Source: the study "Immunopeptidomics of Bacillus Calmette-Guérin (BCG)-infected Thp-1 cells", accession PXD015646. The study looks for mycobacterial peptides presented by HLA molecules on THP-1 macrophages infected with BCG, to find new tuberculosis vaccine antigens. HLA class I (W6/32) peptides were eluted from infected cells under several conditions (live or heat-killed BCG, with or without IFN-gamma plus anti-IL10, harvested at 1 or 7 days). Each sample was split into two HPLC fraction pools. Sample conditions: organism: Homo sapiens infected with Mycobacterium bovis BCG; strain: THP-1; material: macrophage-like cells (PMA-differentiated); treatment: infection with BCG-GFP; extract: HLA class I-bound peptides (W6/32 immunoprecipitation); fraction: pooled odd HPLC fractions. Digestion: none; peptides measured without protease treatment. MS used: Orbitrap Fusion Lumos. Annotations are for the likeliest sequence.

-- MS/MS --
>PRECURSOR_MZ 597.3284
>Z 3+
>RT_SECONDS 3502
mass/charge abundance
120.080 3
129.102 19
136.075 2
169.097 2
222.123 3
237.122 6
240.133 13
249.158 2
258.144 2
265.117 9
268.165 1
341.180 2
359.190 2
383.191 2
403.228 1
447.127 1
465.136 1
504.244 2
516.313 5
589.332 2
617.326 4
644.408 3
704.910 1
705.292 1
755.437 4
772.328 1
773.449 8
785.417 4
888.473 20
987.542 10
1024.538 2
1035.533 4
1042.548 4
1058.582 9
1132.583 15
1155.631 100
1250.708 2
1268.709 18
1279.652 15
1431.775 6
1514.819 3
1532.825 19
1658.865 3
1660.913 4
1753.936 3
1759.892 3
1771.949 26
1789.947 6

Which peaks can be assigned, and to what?
y3 +RDL (403.228), y4 +L (516.313), y5 +K (644.408), y6 +E (773.449), y7 +D (888.473), y8 +V (987.542), y9 +A (1058.582), y10 +P (1155.631), y11 +L (1268.709), y12 +Y (1431.775), y13 +T (1532.825), y14 +K (1660.913), b2 +EK (258.144), b3 +T (359.190), b14 (1658.865), y6-H2O (755.437), y11-H2O (1250.708), y13-H2O (1514.819), b2-H2O (240.133), b3-H2O (341.180), b4-H2O (504.244), b5-H2O (617.326), b7-H2O (785.417), PA internal (169.097), TY-CO internal (237.122), TY internal (265.117), PAV internal (268.165), PAVD internal (383.191), imm(Y) (136.075)

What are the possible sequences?
EKTYLPAVDEKLRDL - very high, 99%

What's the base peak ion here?
The peak at m/z 1155.631 belongs to y10, i.e. the last 10 residues (PAVDEKLRDL), charge 1+.

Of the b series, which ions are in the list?
b2, b3 and b14.

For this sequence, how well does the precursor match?
The m/z should be 597.3280 in theory, so the error is +0.7 ppm.